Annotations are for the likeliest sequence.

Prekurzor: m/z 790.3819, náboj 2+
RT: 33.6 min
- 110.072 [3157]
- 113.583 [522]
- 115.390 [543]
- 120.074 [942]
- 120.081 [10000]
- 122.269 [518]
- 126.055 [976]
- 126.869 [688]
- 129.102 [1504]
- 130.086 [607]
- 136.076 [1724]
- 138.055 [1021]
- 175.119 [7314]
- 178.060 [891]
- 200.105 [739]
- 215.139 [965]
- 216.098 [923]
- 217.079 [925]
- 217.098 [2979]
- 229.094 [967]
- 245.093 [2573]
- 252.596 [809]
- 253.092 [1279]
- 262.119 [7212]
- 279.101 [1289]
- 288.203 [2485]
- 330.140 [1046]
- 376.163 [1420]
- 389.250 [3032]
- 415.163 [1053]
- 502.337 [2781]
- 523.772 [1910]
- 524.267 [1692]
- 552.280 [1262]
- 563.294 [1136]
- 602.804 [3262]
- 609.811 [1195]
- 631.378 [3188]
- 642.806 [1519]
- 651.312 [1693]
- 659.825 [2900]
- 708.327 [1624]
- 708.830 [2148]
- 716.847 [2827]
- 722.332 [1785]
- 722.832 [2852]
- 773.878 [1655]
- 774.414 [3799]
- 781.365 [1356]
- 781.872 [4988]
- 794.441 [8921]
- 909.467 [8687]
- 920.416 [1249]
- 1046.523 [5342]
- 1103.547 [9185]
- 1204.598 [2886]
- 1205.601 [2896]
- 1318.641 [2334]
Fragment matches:
175.119 → y1
288.203 → y2
389.250 → y3
502.337 → y4
631.378 → y5
794.441 → y6
909.467 → y7
1046.523 → y8
523.772 → y8++
1103.547 → y9
552.280 → y9++
1204.598 → y10
602.804 → y10++
1318.641 → y11
659.825 → y11++
716.847 → y12++
262.119 → b2
376.163 → b3
651.312 → y11-NH3++
708.327 → y12-NH3++
245.093 → b2-NH3
781.872 → parent-NH3++
215.139 → internal-IT
216.098 → internal-NT
229.094 → internal-NN
253.092 → internal-HD
330.140 → internal-NNT
110.072 → immonium H
120.081 → immonium F
136.076 → immonium Y
708.830 → y12-NH3++ 13C
1205.601 → y10 13C
Candidate sequences: {"FNNTGHDYEITLR": 0.99}
Modified residues: none; Monoisotopic mass: 1578.7427 Da; Intensity explained: 77%; Backbone bonds with an ion: 12 of 12; Precursor neutral mass: 1578.749 Da

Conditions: Proteolytic enzyme: trypsin. The peptide ions were fragmented by HCD.